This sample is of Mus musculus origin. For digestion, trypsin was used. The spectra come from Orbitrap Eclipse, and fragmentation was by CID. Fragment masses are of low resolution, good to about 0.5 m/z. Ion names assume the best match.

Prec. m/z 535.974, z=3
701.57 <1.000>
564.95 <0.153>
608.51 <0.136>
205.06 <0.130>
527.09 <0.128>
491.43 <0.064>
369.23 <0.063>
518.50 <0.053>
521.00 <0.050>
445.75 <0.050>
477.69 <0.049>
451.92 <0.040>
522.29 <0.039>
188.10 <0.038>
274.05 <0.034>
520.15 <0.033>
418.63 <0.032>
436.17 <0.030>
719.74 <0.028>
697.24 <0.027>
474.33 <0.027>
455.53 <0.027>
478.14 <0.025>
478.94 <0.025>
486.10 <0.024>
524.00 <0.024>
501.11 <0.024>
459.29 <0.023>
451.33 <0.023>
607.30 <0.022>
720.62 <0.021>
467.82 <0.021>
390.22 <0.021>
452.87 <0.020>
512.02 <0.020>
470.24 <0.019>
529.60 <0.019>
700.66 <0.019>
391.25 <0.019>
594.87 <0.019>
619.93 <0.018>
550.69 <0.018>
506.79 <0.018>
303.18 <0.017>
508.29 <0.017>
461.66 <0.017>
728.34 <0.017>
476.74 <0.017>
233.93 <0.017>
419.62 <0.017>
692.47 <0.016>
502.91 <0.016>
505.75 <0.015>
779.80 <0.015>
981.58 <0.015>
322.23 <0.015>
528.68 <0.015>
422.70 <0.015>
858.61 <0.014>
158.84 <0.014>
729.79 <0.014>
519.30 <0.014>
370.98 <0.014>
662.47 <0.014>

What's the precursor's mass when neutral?
Mass (neutral) 1604.900 Da, computed as (m/z − 1.00728) × 3.

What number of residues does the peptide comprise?
7 residues long.

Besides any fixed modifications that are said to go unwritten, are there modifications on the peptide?
Affirmative: a TMTpro tag on the N-terminus and a TMTpro tag on K1.

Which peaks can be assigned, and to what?
701.57 b6^2
564.95 b4^2
608.51 b5^2
205.06 y1
491.43 b3^2
369.23 b1^2
478.14 y3
607.30 y4-H2O

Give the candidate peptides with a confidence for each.
#1 [TMTpro]-K[TMTpro]PFFSWW (0.98)